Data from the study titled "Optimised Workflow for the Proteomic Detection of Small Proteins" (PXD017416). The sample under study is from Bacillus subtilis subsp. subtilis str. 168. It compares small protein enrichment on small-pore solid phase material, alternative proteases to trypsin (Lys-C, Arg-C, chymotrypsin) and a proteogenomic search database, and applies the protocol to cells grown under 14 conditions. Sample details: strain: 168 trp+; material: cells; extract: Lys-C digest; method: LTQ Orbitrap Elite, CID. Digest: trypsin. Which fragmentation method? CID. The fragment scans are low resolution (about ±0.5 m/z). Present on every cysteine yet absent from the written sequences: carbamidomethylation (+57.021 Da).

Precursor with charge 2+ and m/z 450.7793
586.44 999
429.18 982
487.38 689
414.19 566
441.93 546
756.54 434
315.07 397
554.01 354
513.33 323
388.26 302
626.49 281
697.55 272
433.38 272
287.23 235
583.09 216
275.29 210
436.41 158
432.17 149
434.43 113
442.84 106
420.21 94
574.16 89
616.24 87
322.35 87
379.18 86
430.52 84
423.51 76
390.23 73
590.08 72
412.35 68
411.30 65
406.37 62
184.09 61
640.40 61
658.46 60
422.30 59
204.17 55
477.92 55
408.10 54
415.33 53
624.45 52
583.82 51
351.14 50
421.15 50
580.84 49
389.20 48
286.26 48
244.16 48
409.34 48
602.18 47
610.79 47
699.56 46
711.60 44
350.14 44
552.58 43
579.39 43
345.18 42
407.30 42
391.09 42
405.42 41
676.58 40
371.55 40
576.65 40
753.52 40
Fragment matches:
m/z 204.17: y2 +GK
m/z 275.29: y3 +A
m/z 388.26: y4 +L
m/z 487.38: y5 +V
m/z 586.44: y6 +V
m/z 699.56: y7 +L
m/z 756.54: y8 +G
m/z 315.07: b3 +[Carbamyl]-TGL
m/z 414.19: b4 +V
m/z 513.33: b5 +V
m/z 626.49: b6 +L
m/z 697.55: b7 +A
m/z 184.09: b2-18
m/z 287.23: a3
m/z 441.93: parent-18^2
m/z 389.20: y4 isotope
m/z 415.33: b4 isotope
Candidates:
#1 [Carbamyl]-TGLVVLAGK (prob. 0.90)
Mods: carbamylation on the N-terminus; Precursor mass error: +0.0 ppm; Intensity explained: 55%; Bond coverage: 7 of 8; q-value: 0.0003; Source protein: Aconitate hydratase A (citB, P09339); Organism: Bacillus subtilis; Order not fixed by the main ion series: G8-K9